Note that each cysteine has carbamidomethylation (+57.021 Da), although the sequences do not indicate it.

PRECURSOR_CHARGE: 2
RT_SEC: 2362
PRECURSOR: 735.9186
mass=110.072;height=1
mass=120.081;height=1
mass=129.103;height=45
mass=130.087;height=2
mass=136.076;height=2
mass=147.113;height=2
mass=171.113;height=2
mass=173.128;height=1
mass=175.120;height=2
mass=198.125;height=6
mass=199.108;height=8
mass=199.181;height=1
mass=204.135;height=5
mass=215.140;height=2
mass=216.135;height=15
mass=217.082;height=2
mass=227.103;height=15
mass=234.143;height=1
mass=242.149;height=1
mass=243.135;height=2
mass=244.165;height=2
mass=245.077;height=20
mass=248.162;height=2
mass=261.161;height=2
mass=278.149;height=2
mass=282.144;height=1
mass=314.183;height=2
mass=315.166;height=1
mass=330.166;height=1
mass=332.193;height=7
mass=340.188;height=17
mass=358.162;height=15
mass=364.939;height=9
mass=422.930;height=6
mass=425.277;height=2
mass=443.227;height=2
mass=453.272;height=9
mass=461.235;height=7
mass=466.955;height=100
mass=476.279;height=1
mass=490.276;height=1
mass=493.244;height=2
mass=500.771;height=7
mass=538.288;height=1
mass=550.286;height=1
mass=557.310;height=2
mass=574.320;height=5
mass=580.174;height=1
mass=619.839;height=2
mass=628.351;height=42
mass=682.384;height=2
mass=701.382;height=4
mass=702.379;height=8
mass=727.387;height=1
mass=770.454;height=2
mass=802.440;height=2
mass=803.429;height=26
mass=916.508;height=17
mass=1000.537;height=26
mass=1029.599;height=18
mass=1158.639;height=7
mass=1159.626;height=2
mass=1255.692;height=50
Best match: SKPELITQLEQGK
Estimated probability: 99%
Other possibilities: none close
Modifications: none
Elemental formula: C64H111N17O22
Calculated mass: 1469.8090 Da
Mass error: +9.3 ppm
Matched intensity: 58%
Bonds covered: 11 of 12
From protein: Zinc finger protein 133 (ZNF133, P52736)
Annotated peaks:
129.103 y1-H2O
130.087 y1-NH3
147.113 y1
198.125 b2-H2O
199.108 b2-NH3
204.135 y2
215.140 internal IT
216.135 b2
227.103 internal PE
242.149 internal QL
243.135 internal EL
314.183 y3-H2O
315.166 y3-NH3
332.193 y3
340.188 internal PEL
443.227 y4-H2O
453.272 internal PELI
461.235 y4
538.288 b5-NH3
574.320 y5
619.839 y11-NH3²⁺
628.351 y11²⁺
702.379 y6
803.429 y7
916.508 y8
1029.599 y9
1158.639 y10
1255.692 y11

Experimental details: Source species: Homo sapiens. For these spectra the fragmentation method was HCD.